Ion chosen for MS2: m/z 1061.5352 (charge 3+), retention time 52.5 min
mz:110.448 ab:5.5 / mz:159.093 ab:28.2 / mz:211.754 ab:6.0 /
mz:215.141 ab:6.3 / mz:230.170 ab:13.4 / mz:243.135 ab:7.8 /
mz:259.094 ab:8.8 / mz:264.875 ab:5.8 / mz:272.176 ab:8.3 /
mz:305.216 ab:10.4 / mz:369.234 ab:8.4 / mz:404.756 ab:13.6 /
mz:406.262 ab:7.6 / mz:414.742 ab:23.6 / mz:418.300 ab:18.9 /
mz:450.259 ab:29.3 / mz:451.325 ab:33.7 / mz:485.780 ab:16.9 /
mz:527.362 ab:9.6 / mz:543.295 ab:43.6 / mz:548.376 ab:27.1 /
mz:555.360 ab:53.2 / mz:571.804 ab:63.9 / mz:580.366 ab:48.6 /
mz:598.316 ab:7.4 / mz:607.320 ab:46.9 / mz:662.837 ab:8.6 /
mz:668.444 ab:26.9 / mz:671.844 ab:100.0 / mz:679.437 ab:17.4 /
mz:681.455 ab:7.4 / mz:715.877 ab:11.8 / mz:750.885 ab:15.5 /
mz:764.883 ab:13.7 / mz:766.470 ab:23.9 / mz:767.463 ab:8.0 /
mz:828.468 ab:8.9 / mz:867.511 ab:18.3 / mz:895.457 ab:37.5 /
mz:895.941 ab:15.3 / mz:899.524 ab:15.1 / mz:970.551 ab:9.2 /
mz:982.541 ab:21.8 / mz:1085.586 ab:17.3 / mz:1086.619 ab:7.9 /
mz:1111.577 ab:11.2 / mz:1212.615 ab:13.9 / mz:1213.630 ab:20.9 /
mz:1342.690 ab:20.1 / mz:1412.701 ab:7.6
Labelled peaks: 451.325 y1 +K[TMTpro] | 580.366 y2 +E | 679.437 y3 +V | 766.470 y4 +S | 867.511 y5 +T | 982.541 y6 +D | 1111.577 y7 +E | 1212.615 y8 +T | 1412.701 y10 +EA | 418.300 b1 +[TMTpro]-L | 555.360 b2 +H | 668.444 b3 +I | 828.468 b4 +C[Carbamidomethyl] | 414.742 b4^2+ | 899.524 b5 +A | 450.259 b5^2+ | 970.551 b6 +A | 485.780 b6^2+ | 1085.586 b7 +D | 543.295 b7^2+ | 571.804 b8^2+ +G | 1213.630 b9 +A | 607.320 b9^2+ | 1342.690 b10 +E | 671.844 b10^2+ | 764.883 b11^2+ +W | 598.316 b9-H2O^2+ | 662.837 b10-H2O^2+ | 527.362 a2 | 215.141 LE-CO internal | 243.135 LE internal | 259.094 EE internal | 159.093 imm(W) | 305.216 intact tag
Best hit: [TMTpro]-LHIC[Carbamidomethyl]AADGAEWLEEATEDTSVEK[TMTpro] 99%
Modifications: a TMTpro tag on the N-terminus, carbamidomethylation on C4 and a TMTpro tag on K23
Intensity explained: 80%
Backbone bonds with an ion: 20 of 22
Taxon: Mus musculus
Residues whose order the peaks leave open: L12-E13, E14-A15

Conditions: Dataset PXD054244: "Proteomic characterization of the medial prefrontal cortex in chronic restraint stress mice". Species: Mus musculus. Recorded for this sample: material: medial prefrontal cortex. Proteins were cut into peptides with trypsin. What were the spectra measured on? Orbitrap Fusion Lumos.